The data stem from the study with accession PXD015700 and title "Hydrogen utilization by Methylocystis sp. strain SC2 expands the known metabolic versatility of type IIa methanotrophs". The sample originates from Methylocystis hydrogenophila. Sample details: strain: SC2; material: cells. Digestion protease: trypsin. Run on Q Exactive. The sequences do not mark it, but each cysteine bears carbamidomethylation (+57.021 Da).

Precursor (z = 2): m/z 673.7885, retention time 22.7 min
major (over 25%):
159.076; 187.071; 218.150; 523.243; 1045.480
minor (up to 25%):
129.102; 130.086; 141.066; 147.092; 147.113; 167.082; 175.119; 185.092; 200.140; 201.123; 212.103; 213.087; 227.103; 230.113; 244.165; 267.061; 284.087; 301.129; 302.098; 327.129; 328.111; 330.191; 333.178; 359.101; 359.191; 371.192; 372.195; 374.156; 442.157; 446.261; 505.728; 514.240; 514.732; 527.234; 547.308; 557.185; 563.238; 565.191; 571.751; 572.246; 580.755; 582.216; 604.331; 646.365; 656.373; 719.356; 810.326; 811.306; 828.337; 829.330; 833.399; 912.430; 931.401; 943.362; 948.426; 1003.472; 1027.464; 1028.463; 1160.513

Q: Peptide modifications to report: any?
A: No modifications to list.

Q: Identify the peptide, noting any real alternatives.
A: DADPDNDGTLDAK
Chance of being right: 99%

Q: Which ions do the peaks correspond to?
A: 129.102 (y(1)-H2O); 130.086 (y(1)-NH3); 147.113 (y(1)); 159.076 (a(2)); 185.092 (int(DP-CO)); 187.071 (b(2)); 200.140 (y(2)-H2O); 201.123 (y(2)-NH3); 213.087 (int(DP)); 218.150 (y(2)); 284.087 (b(3)-H2O); 302.098 (b(3)); 327.129 (int(PDN)); 328.111 (int(DPD)); 333.178 (y(3)); 442.157 (int(DPDN)); 446.261 (y(4)); 514.240 (y(10)-H2O^2); 514.732 (y(10)-NH3^2); 523.243 (y(10)^2); 547.308 (y(5)); 571.751 (y(11)-H2O^2); 572.246 (y(11)-NH3^2); 580.755 (y(11)^2); 604.331 (y(6)); 719.356 (y(7)); 833.399 (y(8)); 931.401 (y(9)-NH3); 948.426 (y(9)); 1027.464 (y(10)-H2O); 1028.463 (y(10)-H2O M+1); 1045.480 (y(10)); 1160.513 (y(11))

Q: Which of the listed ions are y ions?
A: y1, y2, y3, y4, y5, y6, y7, y8, y9, y10 and y11.